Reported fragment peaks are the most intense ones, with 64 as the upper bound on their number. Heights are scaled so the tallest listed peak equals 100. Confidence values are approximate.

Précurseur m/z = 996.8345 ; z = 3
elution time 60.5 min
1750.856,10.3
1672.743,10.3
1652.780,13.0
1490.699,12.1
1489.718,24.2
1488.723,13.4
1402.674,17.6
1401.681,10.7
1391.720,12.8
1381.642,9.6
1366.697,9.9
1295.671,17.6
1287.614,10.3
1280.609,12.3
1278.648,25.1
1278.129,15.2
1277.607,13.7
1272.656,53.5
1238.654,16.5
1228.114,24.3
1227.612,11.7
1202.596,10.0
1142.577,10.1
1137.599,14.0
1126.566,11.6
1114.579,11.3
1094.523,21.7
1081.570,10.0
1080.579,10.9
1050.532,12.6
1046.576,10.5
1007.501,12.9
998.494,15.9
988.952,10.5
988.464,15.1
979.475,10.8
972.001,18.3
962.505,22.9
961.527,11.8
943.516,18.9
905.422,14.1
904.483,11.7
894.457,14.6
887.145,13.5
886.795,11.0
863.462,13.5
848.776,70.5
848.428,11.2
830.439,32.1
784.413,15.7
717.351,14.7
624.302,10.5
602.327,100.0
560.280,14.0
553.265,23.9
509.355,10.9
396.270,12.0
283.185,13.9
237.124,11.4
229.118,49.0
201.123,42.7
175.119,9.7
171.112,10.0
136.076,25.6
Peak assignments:
283.19,y3
396.27,y4
509.36,y5
784.41,y7
1287.61,y12
1401.68,y14
1488.72,y15
1750.86,y17
171.11,b2
1238.65,b12
1050.53,b10-H2O
1094.52,b22-NH3^2
136.08,immonium Y
1402.67,y14 iso1
Match: IGTYTGPLQHGIVYSGGSSDTIC[+57.0215]DLLGAK[+8.0142]
Estimated probability: 0.90
Mods: carbamidomethylation on C23 and a heavy SILAC label on K29 | Calculated monoisotopic mass: 2987.4790 Da | Precursor mass error: +0.9 ppm | Matched intensity: 17% | Bonds covered: 9 of 28 | Measured neutral mass: 2987.482 Da | Order taken from the database: I1-G2, T3-I12, V13-Y14, S18-I22, C23-D24, G27-K29

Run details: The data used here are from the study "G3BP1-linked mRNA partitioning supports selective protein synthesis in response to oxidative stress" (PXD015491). The biological source of the sample is Homo sapiens. Sample conditions: strain: PC-3; material: cells; extract: streptavidin pull-down of APEX-biotinylated proteins; silac mix: light empty-vector APEX control and heavy APEX-G3BP1. Digestion enzyme: trypsin. Mass spectrometer: Orbitrap Fusion Lumos. Fragmentation method: HCD.